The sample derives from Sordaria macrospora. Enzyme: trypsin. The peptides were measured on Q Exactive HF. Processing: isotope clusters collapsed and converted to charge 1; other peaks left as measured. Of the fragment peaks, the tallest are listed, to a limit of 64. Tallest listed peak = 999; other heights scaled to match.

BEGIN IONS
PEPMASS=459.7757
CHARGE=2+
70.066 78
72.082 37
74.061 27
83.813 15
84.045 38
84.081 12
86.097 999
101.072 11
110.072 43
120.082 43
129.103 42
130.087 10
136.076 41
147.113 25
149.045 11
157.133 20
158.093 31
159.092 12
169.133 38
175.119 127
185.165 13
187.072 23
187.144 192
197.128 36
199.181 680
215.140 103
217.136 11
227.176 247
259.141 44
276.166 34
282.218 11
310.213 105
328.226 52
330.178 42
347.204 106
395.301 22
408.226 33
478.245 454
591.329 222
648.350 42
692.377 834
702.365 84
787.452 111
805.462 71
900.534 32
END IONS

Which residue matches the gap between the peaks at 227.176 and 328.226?
For a gap of 101.050, the match is threonine (T), with residue mass 101.048.

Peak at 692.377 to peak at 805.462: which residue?
That is a gap of 113.085, so it matches leucine or isoleucine (L/I) (residue mass 113.084).

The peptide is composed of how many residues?
Length: 8 residues.

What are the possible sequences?
LLTIMATR (prob. 99%)

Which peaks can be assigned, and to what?
74.061 (Imm-T) | 86.097 (Imm-L/I) | 158.093 (y1-NH3) | 175.119 (y1) | 187.144 (int. LT-CO) | 197.128 (int. LT-H2O) | 199.181 (a2) | 215.140 (int. LT) | 227.176 (b2) | 259.141 (y2-NH3) | 276.166 (y2) | 310.213 (b3-H2O) | 328.226 (b3) | 330.178 (y3-NH3) | 347.204 (y3) | 478.245 (y4) | 591.329 (y5) | 692.377 (y6) | 787.452 (y7-H2O) | 805.462 (y7)